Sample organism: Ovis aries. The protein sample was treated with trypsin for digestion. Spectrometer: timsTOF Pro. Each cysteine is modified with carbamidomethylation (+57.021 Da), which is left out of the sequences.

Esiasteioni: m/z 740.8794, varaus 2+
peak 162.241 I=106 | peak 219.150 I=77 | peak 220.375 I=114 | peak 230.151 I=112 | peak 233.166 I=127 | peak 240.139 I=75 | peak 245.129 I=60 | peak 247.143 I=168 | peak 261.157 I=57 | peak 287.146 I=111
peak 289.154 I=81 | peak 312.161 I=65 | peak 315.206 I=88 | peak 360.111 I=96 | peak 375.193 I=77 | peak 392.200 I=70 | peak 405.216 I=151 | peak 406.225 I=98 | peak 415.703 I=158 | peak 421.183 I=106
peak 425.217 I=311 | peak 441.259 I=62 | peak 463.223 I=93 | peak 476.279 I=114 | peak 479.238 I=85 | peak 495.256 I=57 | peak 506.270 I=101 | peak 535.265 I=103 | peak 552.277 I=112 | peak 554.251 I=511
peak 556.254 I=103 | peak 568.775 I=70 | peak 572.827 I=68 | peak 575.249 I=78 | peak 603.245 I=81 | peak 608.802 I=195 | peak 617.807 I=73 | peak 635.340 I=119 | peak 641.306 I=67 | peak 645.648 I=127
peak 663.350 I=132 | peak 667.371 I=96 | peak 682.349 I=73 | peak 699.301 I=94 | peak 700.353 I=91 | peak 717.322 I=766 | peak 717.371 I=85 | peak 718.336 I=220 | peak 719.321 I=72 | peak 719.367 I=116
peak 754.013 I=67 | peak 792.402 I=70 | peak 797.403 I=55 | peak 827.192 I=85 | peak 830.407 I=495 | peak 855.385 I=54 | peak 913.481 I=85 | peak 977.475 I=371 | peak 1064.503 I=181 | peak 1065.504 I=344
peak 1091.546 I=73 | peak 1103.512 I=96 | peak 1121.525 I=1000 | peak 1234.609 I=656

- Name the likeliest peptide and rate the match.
  VFLGSFLYEYSR (confidence 0.99)

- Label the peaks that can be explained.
  y(3) 425.217
y(4) 554.251
y(5) 717.322
y(6) 830.407
y(6)++ 415.703
y(7) 977.475
y(8) 1064.503
y(9) 1121.525
y(10) 1234.609
y(10)++ 617.807
b(2) 247.143
y(2)-NH3 245.129
y(5)-H2O 699.301
y(9)-H2O 1103.512
y(10)-H2O++ 608.802
y(11)-H2O++ 682.349
a(2) 219.150
internal FL-CO 233.166
internal FL 261.157
internal FLGS 405.216

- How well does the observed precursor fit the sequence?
  The calculated value is m/z 740.8772, and the resulting error is +3.0 ppm.